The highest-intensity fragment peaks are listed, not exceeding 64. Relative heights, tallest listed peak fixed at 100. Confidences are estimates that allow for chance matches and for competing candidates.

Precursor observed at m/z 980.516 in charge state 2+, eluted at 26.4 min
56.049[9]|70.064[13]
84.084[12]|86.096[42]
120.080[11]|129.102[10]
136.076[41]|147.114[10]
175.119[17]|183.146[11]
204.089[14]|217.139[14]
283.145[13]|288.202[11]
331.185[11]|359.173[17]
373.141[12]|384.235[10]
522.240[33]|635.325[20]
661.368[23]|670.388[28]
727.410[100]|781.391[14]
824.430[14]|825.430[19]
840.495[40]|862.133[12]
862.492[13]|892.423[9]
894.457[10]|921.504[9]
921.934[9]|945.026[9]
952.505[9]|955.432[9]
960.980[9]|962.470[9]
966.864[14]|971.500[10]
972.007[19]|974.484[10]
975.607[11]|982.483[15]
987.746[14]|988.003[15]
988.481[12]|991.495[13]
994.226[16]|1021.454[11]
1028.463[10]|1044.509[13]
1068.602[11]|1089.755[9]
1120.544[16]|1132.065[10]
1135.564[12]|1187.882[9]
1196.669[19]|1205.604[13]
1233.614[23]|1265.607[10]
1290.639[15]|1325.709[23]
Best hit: MLNYIEQEVIGPDGLIR
Chance of being right: 99%
PTMs: none; Molecular formula: C87H142N22O27S; Calculated monoisotopic mass: 1959.0135 Da; Cleavages seen: 11 of 16; Precursor neutral mass: 1959.017 Da
Explained peaks:
56.049[9] = unassigned|70.064[13] = Imm-P
84.084[12] = unassigned|86.096[42] = Imm-L/I
120.080[11] = unassigned|129.102[10] = unassigned
136.076[41] = Imm-Y|147.114[10] = unassigned
175.119[17] = y1|183.146[11] = unassigned
204.089[14] = unassigned|217.139[14] = a2
283.145[13] = unassigned|288.202[11] = y2
331.185[11] = a3|359.173[17] = b3
373.141[12] = unassigned|384.235[10] = unassigned
522.240[33] = b4|635.325[20] = b5
661.368[23] = unassigned|670.388[28] = y6
727.410[100] = y7|781.391[14] = unassigned
824.430[14] = unassigned|825.430[19] = unassigned
840.495[40] = y8|862.133[12] = unassigned
862.492[13] = unassigned|892.423[9] = b7
894.457[10] = unassigned|921.504[9] = unassigned
921.934[9] = unassigned|945.026[9] = unassigned
952.505[9] = unassigned|955.432[9] = unassigned
960.980[9] = unassigned|962.470[9] = unassigned
966.864[14] = unassigned|971.500[10] = parent-H2O²⁺
972.007[19] = parent-NH3²⁺|974.484[10] = unassigned
975.607[11] = unassigned|982.483[15] = unassigned
987.746[14] = unassigned|988.003[15] = unassigned
988.481[12] = unassigned|991.495[13] = unassigned
994.226[16] = unassigned|1021.454[11] = b8
1028.463[10] = unassigned|1044.509[13] = unassigned
1068.602[11] = y10|1089.755[9] = unassigned
1120.544[16] = b9|1132.065[10] = unassigned
1135.564[12] = unassigned|1187.882[9] = unassigned
1196.669[19] = y11|1205.604[13] = unassigned
1233.614[23] = b10|1265.607[10] = unassigned
1290.639[15] = b11|1325.709[23] = y12

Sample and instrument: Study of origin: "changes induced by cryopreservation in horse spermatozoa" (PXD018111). The biological source of the sample is Equus caballus. Sample details: material: spermatozoa; method: UHPLC-Q-TOF MS/MS, positive mode. Protease used: trypsin. The fragments were produced by CID.